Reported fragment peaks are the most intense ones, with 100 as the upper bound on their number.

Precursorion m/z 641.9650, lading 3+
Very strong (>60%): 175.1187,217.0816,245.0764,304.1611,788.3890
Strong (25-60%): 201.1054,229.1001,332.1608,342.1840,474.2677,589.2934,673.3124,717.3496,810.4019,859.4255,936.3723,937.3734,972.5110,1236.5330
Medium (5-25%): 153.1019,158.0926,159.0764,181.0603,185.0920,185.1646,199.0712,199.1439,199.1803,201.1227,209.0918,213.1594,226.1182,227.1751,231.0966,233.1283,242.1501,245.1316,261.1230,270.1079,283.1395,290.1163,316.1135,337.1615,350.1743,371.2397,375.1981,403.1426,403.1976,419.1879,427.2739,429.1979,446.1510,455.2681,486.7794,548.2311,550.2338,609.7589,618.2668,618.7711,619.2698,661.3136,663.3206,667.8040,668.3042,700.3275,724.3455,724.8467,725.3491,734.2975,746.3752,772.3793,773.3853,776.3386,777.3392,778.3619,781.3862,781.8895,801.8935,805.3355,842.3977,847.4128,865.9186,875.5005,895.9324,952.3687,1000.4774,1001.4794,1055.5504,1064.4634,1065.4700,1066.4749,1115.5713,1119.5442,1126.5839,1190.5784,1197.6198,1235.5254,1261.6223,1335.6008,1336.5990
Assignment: DESSPYAAMLAAQDVAQ[Deamidated]R
Confidence: 99%
Lower-ranked matches: n/a
Modified residues: deamidation on Q17
Molecular formula: C80H126N22O31S
Calculated mass: 1922.8680 Da
Bond coverage: 10 of 17
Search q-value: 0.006
From protein: Small ribosomal subunit protein uS11 (RPS14, P62263)
Assignments:
158.0926: y1-NH3
175.1187: y1
217.0816: a2
245.0764: b2
304.1611: y2
332.1608: int. PYA
350.1743: y6-H2O 2+
375.1981: y3
403.1976: int. PYAA
474.2677: y4
589.2934: y5
700.3275: y6-NH3
717.3496: y6
788.3890: y7
842.3977: y8-NH3
859.4255: y8
952.3687: b9
972.5110: y9

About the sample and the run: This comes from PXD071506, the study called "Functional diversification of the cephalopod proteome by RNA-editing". The study's record names Homo sapiens and Doryteuthis pealeii. The proteins were cleaved with trypsin. How were the spectra acquired? On Orbitrap Exploris 480, using HCD.